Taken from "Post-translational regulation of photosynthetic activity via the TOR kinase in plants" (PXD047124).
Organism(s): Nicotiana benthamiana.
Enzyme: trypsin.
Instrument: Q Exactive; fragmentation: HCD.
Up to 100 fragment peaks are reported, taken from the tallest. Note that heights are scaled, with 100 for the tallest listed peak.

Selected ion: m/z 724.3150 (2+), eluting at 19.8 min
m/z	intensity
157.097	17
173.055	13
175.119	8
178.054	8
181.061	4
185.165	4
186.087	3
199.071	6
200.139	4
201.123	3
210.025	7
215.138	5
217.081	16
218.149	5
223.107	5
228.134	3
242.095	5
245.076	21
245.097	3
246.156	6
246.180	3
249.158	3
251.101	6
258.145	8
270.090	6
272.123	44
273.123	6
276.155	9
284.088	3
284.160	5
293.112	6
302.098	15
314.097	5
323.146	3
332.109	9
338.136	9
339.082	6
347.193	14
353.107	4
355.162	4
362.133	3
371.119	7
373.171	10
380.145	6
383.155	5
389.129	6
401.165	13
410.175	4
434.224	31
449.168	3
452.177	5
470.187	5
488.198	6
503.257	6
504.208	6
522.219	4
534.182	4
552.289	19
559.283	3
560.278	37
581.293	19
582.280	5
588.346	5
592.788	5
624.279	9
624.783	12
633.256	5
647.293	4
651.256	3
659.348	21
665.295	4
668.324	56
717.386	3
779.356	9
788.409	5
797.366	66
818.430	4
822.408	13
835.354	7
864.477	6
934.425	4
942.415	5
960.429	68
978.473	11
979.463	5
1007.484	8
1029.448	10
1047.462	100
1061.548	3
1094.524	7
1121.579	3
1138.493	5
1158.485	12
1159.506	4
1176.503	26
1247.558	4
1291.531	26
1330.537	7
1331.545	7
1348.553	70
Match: VGDESYESFSAEK, 99%
Chemical formula: C62H90N14O26 | Calculated monoisotopic mass: 1446.6151 Da | Error: +0.3 ppm | Neutral mass: 1446.615 Da | Stretches of unproven order: E12-K13
Peak assignments:
157.097  b2
173.055  internal GD
199.071  internal ES-H2O
217.081  internal ES
223.107  internal SY-CO
245.076  internal DE
251.101  internal SY
258.145  y2-H2O
272.123  b3
276.155  y2
284.088  internal GDE-H2O
293.112  internal YE
302.098  internal GDE
314.097  internal DES-H2O
332.109  internal DES
347.193  y3
362.133  internal ESY-H2O
373.171  a4
380.145  internal ESY
383.155  b4-H2O
389.129  internal GDES
401.165  b4
434.224  y4
470.187  b5-H2O
488.198  b5
581.293  y5
633.256  b6-H2O
651.256  b6
668.324  y6
779.356  y7-H2O
797.366  y7
942.415  y8-H2O
960.429  y8
1029.448  y9-H2O
1047.462  y9
1158.485  y10-H2O
1176.503  y10
1291.531  y11
1330.537  y12-H2O
1331.545  y12-H2O+i
1348.553  y12